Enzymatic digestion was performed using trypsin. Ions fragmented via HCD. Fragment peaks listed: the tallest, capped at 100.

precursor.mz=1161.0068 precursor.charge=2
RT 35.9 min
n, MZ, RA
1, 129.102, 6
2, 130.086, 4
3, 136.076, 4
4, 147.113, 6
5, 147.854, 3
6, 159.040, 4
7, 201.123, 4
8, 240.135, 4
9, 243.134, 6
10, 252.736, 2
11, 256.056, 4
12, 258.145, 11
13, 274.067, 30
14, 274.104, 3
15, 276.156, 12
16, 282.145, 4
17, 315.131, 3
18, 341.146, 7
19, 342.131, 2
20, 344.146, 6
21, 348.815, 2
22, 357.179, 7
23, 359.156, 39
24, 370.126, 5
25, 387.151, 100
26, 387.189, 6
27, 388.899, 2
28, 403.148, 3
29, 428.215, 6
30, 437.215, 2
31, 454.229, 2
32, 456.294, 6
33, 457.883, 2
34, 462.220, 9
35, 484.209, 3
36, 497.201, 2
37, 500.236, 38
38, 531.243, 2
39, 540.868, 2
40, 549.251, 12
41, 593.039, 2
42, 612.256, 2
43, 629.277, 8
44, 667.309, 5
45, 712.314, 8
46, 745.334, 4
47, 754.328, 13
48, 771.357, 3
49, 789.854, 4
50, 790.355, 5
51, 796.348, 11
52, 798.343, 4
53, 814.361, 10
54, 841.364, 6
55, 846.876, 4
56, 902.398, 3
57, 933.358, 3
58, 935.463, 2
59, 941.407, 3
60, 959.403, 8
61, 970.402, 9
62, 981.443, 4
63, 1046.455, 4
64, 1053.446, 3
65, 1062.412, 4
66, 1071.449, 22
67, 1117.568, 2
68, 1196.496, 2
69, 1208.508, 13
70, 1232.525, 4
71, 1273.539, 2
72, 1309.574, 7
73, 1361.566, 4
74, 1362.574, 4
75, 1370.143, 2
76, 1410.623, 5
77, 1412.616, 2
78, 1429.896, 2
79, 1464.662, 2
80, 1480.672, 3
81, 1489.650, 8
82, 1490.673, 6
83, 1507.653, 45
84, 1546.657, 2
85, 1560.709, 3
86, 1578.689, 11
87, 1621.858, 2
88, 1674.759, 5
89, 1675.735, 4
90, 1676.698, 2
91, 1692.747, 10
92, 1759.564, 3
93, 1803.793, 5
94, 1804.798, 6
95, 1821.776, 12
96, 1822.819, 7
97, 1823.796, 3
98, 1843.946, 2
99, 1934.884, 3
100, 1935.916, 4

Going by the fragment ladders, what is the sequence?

For precursor m/z 1161.0068 and charge 2+: neutral mass 2319.999 Da.

y series from the C-terminal end, starting value H2O + H+ (19.018):
y1 147.113: +128.095 = K
y2 276.156: +129.043 = E
y ion 462.220: +186.064 = a gap that fits W, or A + D, or E + G (order open)
y ion 549.251: +87.031 = S
y ion 712.314: +163.063 = Y
y ion 841.364: +129.050 = E
y ion 970.402: +129.038 = E
y ion 1071.449: +101.047 = T
y ion 1208.508: +137.059 = H
y ion 1309.574: +101.066 = T
y ion 1410.623: +101.049 = T
y ion 1692.747: +282.124 = residues not identified by this step
y ion 1821.776: +129.029 = E
Interval from the last y ion to the full peptide (MH+): 499.23 = residues not identified by this step

b ions: N-terminus first, starting mass one proton (1.007):
b1 159.040: +158.033 = D with the terminal +43.01
b2 274.067: +115.027 = D
b3 387.151: +113.084 = L/I
b4 500.236: +113.085 = L/I
b5 629.277: +129.041 = E
b7 814.361: +185.084 = a gap that fits A + N, or G + Q (order open)
b ion 1480.672: +666.311 = residues not identified by this step

Given the precursor mass, the b ion at 814.361 and the y ion at 1410.623 break bonds that are 97.03 apart: P

Together the steps give [Carbamyl]-DDLLE[gap 185.084]PTTHTEEYS[gap 186.064]EK, with each open stretch written as its mass. I and L are not distinguished.

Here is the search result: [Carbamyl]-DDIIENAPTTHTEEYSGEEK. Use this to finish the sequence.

NA weighs 185.080, for the gap of 185.084.
GE weighs 186.064, for the gap of 186.064.
Peptide mass: 2319.998 Da (calculated).

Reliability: 0.99
Peak labels:
- b3, 387.151
- y13, 1507.653
- a3, 359.156
- b4, 500.236
- b2, 274.067
- y9, 1071.449
- y10, 1208.508
- y13 2+, 754.328
- y5, 549.251
- y16, 1821.776
- y2, 276.156
- b7-H2O, 796.348
- y14, 1578.689
- y2-H2O, 258.145
- y15, 1692.747
- b7, 814.361
- y8, 970.402
- y4, 462.220
- y6, 712.314
- y13-H2O, 1489.650
- b5, 629.277
- internal IEN, 357.179
- y11, 1309.574
- internal IENA, 428.215
- y7, 841.364
- y3-H2O, 387.189
- y16-H2O iso1, 1804.798
- internal IE, 243.134
- y1-H2O, 129.102
- y1, 147.113
- y14 2+ iso1, 790.355
- b12-H2O 2+, 667.309
- y12, 1410.623
- y16-H2O, 1803.793
- b1, 159.040
- b2-H2O, 256.056
- y13-H2O 2+, 745.334
- immonium Y, 136.076
- y15 2+, 846.876
- y14 2+, 789.854
- y1-NH3, 130.086
- internal SGEE, 403.148
- y17, 1934.884
- y16-H2O 2+, 902.398
- internal ENA, 315.131
- y9-H2O, 1053.446
- internal SGE, 274.104
- b13, 1480.672
- y5-H2O, 531.243
- internal HTEE, 497.201
- internal PTTH, 437.215